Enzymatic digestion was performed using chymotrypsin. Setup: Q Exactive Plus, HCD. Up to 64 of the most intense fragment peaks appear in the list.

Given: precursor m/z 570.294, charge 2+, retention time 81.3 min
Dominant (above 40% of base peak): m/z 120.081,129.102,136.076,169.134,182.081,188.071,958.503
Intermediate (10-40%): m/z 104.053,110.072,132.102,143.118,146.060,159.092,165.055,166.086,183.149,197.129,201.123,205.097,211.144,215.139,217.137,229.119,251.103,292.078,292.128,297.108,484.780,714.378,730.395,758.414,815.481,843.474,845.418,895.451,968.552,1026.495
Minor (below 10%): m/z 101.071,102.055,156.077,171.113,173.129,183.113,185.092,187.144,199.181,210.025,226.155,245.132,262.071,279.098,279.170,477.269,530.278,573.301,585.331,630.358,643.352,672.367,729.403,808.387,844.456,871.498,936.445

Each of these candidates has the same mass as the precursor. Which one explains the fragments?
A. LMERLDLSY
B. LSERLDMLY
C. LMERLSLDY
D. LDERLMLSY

Candidate C: LMERLSLDY. Matches among the b and y ions: 7 for A, 6 for B, 9 for C and 4 for D.

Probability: 99%
Annotated peaks:
| m/z | ion |
|---|---|
| 182.08 | y1 |
| 297.11 | y2 |
| 895.45 | y7 |
| 1026.50 | y8 |
| 245.13 | b2 |
| 530.28 | b4 |
| 730.40 | b6 |
| 843.47 | b7 |
| 958.50 | b8 |
| 279.10 | y2-H2O |
| 217.14 | a2 |
| 815.48 | a7 |
| 102.06 | imm(E) |
| 104.05 | imm(M) |
| 136.08 | imm(Y) |
Further peaks fit a co-eluting peptide: GLPIQVRDAGL (2+), giving y1 132.10, b2 171.11, y6 630.36, y7 758.41, y8 871.50, y9 968.55